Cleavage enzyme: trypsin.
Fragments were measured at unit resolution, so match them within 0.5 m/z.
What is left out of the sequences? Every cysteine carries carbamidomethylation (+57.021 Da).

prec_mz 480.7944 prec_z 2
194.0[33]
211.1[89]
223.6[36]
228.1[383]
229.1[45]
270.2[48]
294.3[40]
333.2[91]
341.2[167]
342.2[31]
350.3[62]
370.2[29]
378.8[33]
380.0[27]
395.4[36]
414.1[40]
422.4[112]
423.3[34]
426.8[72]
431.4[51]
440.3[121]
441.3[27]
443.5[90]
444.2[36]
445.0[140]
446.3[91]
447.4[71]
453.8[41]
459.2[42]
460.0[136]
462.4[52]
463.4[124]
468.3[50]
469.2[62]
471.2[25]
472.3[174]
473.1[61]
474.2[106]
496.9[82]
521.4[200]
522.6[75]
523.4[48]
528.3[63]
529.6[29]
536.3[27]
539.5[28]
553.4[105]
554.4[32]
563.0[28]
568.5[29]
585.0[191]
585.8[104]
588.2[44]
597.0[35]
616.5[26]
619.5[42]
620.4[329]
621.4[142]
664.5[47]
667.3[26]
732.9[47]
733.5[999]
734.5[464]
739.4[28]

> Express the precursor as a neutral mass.
By the relation M = (m/z − 1.00728) × 2, M is 959.574 Da.

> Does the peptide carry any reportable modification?
Nope.

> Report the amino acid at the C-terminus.
Lysine, K.

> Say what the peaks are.
b2-NH3 211.1
b2 228.1
y2 294.3
b3 341.2
y3 or b4-H2O 422.4
b4 440.3
b4 13C 441.3
y4 or b5-H2O 521.4
b5 539.5
y5 620.4
y5 13C 621.4
b6 667.3
y6 733.5
y6 13C 734.5

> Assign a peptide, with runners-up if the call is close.
VQLVVQFK
Estimated confidence: high, 99%